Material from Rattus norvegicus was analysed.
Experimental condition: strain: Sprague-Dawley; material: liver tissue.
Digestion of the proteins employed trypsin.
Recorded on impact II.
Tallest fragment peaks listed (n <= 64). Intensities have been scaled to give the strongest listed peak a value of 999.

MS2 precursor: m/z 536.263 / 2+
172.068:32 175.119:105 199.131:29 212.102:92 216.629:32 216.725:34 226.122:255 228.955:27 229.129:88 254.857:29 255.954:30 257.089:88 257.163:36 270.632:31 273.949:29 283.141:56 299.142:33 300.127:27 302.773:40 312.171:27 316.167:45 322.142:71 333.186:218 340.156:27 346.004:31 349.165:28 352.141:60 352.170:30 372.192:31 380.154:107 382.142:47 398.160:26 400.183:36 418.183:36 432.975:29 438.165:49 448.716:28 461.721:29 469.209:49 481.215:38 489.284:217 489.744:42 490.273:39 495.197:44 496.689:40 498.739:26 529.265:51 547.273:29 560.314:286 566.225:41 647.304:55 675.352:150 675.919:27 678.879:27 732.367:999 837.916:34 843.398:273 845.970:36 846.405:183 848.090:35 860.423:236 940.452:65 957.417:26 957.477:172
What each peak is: 175.12 (y1), 333.19 (y3), 489.28 (y5), 560.31 (y6), 675.35 (y7), 732.37 (y8), 860.42 (y9), 957.48 (y10), 212.10 (b3), 340.16 (b4), 316.17 (y3-NH3), 843.40 (y9-NH3), 940.45 (y10-NH3), 498.74 (y11-H2O++), 380.15 (b5-NH3), 566.23 (b7-NH3), 283.14 (int(GPQ))
Possible identities:
  GGPQGDAGVTGR, confident
Mods: none; Theoretical neutral mass: 1070.5105 Da; Explained intensity: 59%; Bonds covered: 8 of 11; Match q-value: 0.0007; Source protein: S-adenosylmethionine synthase isoform type-1 (Mat1a, P13444); Protein positions: 254-265; Organism: Rattus norvegicus